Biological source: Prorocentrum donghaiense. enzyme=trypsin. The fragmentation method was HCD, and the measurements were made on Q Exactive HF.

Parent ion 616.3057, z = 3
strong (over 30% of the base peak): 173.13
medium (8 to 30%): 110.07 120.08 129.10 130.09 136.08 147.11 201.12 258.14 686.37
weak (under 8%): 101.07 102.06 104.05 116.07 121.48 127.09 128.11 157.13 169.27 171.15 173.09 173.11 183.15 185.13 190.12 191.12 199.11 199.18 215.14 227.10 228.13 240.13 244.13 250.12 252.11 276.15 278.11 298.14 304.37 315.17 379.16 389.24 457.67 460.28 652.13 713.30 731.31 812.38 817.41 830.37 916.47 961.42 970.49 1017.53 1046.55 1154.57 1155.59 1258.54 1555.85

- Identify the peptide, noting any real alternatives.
  SLNYTNHTVMPEALEK
P(correct): 99%
Other candidates: none

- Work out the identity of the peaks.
  y1 = 147.11, y2 = 276.15, y3 = 389.24, y4 = 460.28, y6 = 686.37, y7 = 817.41, y8 = 916.47, y9 = 1017.53, b2 = 201.12, b3 = 315.17, b7 = 830.37, y1-H2O = 129.10, y1-NH3 = 130.09, y2-H2O = 258.14, b3-NH3 = 298.14, a2 = 173.13, internal AL-CO = 157.13, internal AL = 185.13, internal PE-CO = 199.11, internal PE = 227.10, internal LN = 228.13, internal NY-CO = 250.12, internal NH = 252.11, internal NY = 278.11, Imm-E = 102.06, Imm-M = 104.05, Imm-H = 110.07, Imm-Y = 136.08

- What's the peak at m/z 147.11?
  The peak at m/z 147.11 belongs to y1, i.e. the last residue (K), charge 1+.

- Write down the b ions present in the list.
  b2, b3 and b7.

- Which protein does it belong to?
  Alpha-1,4 glucan phosphorylase (PCOR1329_LOCUS20764, A0ABN9RHF7, Prorocentrum cordatum), residues 391 to 406.

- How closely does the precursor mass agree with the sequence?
  The error is +1.2 ppm, given a calculated m/z of 616.3050.